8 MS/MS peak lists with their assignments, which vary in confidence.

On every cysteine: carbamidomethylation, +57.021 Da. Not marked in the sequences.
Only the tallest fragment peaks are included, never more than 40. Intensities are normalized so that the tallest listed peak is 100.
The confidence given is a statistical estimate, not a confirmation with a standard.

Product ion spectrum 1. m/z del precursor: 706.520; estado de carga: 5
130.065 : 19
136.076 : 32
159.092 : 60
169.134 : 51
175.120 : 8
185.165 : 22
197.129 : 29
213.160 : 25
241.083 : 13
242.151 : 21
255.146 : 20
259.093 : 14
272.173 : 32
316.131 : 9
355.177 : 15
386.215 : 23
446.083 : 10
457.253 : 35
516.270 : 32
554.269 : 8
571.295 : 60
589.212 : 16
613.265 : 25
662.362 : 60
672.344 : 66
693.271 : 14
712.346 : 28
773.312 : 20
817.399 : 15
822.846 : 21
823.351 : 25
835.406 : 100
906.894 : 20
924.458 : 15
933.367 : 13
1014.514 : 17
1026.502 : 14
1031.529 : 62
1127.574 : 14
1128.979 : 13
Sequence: SPSDSDSQEPTYHNVPAWEELQPVYTNANPR (0.90)
Calculated monoisotopic mass: 3527.5866 Da
Bonds covered: 13 of 30
Residues the ladder does not order: S1-D6, S7-N14, P16-A17, W18-E20, L21-Q22, P23-V24
Peak labels: 835.406 = y7, 672.344 = y6, 1031.529 = y9, 571.295 = y5, 159.092 = immonium W, 169.134 = int VP-CO, 457.253 = y4, 272.173 = y2, 136.076 = immonium Y, 516.270 = y9^2+, 197.129 = int VP, 712.346 = int PTYHNV, 613.265 = int PAWEE, 823.351 = b15^2+ isotope, 386.215 = y3, 242.151 = int LQ, 822.846 = b15^2+, 906.894 = b17^2+, 773.312 = b14^2+, 255.146 = y2-NH3, 1014.514 = y9-NH3, 589.212 = b6, 355.177 = int PAW, 817.399 = y7-H2O, 259.093 = int EE, 1128.979 = b20^2+, 241.083 = int EE-H2O, 316.131 = int WE, 554.269 = y5-NH3, 175.120 = y1

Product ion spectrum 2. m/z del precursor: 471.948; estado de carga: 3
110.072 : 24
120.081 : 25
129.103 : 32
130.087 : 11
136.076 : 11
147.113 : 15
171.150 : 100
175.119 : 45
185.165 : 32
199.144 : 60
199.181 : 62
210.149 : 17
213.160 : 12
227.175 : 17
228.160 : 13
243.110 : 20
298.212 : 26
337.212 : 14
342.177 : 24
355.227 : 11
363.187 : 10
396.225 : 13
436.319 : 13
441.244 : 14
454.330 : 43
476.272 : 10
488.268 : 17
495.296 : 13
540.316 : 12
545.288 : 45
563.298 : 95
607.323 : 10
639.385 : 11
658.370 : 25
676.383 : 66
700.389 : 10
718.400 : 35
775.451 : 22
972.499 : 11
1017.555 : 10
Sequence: VVVVGGQVIGSMLR (0.99)
Calculated monoisotopic mass: 1412.8174 Da
Bonds covered: 7 of 13
Residues the ladder does not order: G5-Q7, G10-L13
Peak labels: 171.150 = a2, 563.298 = y5, 676.383 = y6, 199.144 = b2, 175.119 = y1, 545.288 = y5-H2O, 185.165 = int VI-CO, 298.212 = b3, 658.370 = y6-H2O, 342.177 = int VGGQ, 775.451 = y7, 243.110 = int GGQ, 488.268 = y4-H2O, 213.160 = int VI, 639.385 = b7, 1017.555 = y10

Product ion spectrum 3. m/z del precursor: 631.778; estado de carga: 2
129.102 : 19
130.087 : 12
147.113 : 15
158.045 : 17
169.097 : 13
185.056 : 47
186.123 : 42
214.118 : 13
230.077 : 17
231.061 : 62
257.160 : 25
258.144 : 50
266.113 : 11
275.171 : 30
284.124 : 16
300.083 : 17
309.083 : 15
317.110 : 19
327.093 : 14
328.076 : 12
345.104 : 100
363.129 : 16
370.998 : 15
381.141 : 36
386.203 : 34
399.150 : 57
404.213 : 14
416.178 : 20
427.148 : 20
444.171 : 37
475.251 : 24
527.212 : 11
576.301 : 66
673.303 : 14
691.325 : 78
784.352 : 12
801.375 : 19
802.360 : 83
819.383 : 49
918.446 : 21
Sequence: N(deam)DNVQDTAEQK (0.90); alternatively NDN(deam)VQDTAEQK (0.05)
These differ only in where the modification sits.
Calculated monoisotopic mass: 1261.5422 Da
Bonds covered: 9 of 10
Residues the ladder does not order: N1-D2
Peak labels for the first candidate: 345.104 = b3, 802.360 = y7-NH3, 691.325 = y6, 576.301 = y5, 231.061 = b2, 258.144 = y2-NH3, 819.383 = y7, 186.123 = int NV-CO, 444.171 = b4, 386.203 = y3-H2O, 275.171 = y2, 257.160 = y2-H2O, 475.251 = y4, 918.446 = y8, 416.178 = a4, 427.148 = b4-NH3, 129.102 = y1-H2O, 317.110 = a3, 801.375 = y7-H2O, 230.077 = int DN, 147.113 = y1, 404.213 = y3, 327.093 = b3-H2O, 214.118 = int NV, 328.076 = b3-NH3, 130.087 = y1-NH3

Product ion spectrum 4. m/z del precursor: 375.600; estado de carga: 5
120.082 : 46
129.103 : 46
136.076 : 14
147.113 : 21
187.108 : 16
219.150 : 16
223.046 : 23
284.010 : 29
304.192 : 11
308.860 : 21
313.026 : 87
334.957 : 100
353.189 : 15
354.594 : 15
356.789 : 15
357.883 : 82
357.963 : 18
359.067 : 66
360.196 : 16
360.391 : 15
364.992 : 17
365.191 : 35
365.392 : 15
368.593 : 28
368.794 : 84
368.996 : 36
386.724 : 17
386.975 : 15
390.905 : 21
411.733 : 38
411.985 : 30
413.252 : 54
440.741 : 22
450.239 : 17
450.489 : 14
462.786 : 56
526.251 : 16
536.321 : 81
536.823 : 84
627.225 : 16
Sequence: N(deam)DTKEDVFVHQTAIKK (0.90)
Calculated monoisotopic mass: 1872.9581 Da
Bonds covered: 5 of 15
Residues the ladder does not order: N1-D6, H10-K15
Peak labels: 536.823 = y9^2+ isotope, 357.883 = y9^3+, 536.321 = y9^2+, 462.786 = y8^2+, 413.252 = y7^2+, 120.082 = immonium F, 129.103 = y1-H2O, 147.113 = y1, 308.860 = y8^3+, 390.905 = y10^3+

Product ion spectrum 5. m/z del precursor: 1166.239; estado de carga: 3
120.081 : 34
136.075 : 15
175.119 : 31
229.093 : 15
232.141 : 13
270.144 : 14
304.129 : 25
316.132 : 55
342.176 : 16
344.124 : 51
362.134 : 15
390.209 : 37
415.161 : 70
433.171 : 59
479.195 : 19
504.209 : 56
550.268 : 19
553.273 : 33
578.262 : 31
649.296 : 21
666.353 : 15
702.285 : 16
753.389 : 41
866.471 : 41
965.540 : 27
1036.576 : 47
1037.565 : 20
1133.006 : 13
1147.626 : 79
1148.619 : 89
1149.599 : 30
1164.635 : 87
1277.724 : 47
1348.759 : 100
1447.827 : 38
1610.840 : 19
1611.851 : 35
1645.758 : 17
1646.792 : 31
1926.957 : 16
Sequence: EKMTQIM(ox)FEAFNTPAMYVAIQAVLSLYASGR (0.45); alternatively EKM(ox)TQIMFEAFNTPAMYVAIQAVLSLYASGR (0.25); alternatively EKMTQIMFEAFNTPAM(ox)YVAIQAVLSLYASGR (0.15)
These differ only in where the modification sits.
Peak labels for the first candidate: 1348.759 = y13, 1164.635 = y11, 1036.576 = y10, 1277.724 = y12, 753.389 = y7, 866.471 = y8, 1447.827 = y14, 390.209 = y4, 120.081 = immonium F, 553.273 = y5, 175.119 = y1, 965.540 = y9, 666.353 = y6, 136.075 = immonium Y, 270.144 = int TPA, 232.141 = y2

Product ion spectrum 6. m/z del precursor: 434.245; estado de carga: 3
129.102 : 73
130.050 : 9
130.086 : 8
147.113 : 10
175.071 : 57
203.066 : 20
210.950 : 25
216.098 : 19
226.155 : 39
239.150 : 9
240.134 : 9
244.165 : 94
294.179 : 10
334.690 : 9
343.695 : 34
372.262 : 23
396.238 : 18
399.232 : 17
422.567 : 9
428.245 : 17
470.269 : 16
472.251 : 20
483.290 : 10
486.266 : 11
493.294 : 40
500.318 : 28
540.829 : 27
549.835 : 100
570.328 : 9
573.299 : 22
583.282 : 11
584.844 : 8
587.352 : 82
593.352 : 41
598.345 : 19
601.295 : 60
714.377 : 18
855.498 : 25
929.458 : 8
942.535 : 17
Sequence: DSLRELSQKPK (0.99)
Calculated monoisotopic mass: 1299.7147 Da
Bonds covered: 10 of 10
Residues the ladder does not order: none
Peak labels: 549.835 = y9^2+, 244.165 = y2, 587.352 = y5, 129.102 = y1-H2O, 601.295 = b5, 175.071 = a2, 593.352 = y10^2+, 493.294 = y8^2+, 226.155 = y2-H2O, 500.318 = y4, 540.829 = y9-H2O^2+, 372.262 = y3, 573.299 = a5, 203.066 = b2, 472.251 = b4, 216.098 = int SQ, 714.377 = b6, 399.232 = int LRE, 428.245 = prec-H2O^3+, 486.266 = int SLRE, 583.282 = b5-H2O, 294.179 = y5^2+, 147.113 = y1, 483.290 = y4-NH3, 570.328 = y5-NH3, 584.844 = y10-NH3^2+, 130.086 = y1-NH3

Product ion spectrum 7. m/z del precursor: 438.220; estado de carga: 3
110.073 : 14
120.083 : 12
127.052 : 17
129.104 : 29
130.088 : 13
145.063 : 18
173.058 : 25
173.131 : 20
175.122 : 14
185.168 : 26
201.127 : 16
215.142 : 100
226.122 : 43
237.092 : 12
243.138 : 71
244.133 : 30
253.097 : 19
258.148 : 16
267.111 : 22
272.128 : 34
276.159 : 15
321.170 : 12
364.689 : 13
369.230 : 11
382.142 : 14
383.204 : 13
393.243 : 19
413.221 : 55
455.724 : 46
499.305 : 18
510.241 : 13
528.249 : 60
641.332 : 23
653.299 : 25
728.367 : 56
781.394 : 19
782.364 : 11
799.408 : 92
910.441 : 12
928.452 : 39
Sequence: DGVIEASIN(deam)HEK (0.99)
Calculated monoisotopic mass: 1311.6307 Da
Bonds covered: 9 of 11
Residues the ladder does not order: D1-G2, E11-K12
Peak labels: 215.142 = int IE-CO, 799.408 = y7, 243.138 = int IE, 528.249 = y4, 728.367 = y6, 413.221 = y3, 455.724 = y8-H2O^2+, 928.452 = y8, 272.128 = b3, 244.133 = a3, 129.104 = y1-H2O, 173.058 = b2, 641.332 = y5, 267.111 = int HE, 173.131 = int SI-CO, 781.394 = y7-H2O, 253.097 = int N(deam)H, 145.063 = a2, 201.127 = int SI, 258.148 = y2-H2O, 276.159 = y2, 110.073 = immonium H, 382.142 = int N(deam)HE, 510.241 = y4-H2O, 364.689 = y6^2+, 130.088 = y1-NH3, 321.170 = y5^2+, 910.441 = y8-H2O

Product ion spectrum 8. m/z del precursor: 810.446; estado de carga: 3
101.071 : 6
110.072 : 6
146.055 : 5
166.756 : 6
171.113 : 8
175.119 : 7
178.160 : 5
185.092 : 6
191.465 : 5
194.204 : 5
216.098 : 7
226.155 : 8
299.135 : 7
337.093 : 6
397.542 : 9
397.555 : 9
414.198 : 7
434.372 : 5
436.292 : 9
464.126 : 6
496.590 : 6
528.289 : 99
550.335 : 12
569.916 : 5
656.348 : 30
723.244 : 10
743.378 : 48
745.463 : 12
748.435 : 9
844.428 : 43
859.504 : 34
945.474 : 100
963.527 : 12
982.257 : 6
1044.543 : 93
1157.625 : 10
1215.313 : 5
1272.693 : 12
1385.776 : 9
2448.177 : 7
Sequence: (pyro)-QVVPKPINPTSQIVTTSQPQQR (0.90)
Calculated monoisotopic mass: 2428.3074 Da
Bonds covered: 10 of 21
Residues the ladder does not order: Q1-I7, P9-Q12, P19-Q21
Peak labels: 945.474 = y8, 528.289 = y4, 1044.543 = y9, 743.378 = y6, 844.428 = y7, 859.504 = b8, 656.348 = y5, 1272.693 = b12, 745.463 = b7, 550.335 = int PKPIN, 1157.625 = y10, 436.292 = int PKPI, 1385.776 = b13, 226.155 = int PK, 414.198 = int PTSQ, 216.098 = int SQ, 175.119 = y1, 101.071 = immonium Q

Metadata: The sample was sourced from Homo sapiens. Digestion of the proteins employed trypsin. The experiment used HCD for fragmentation.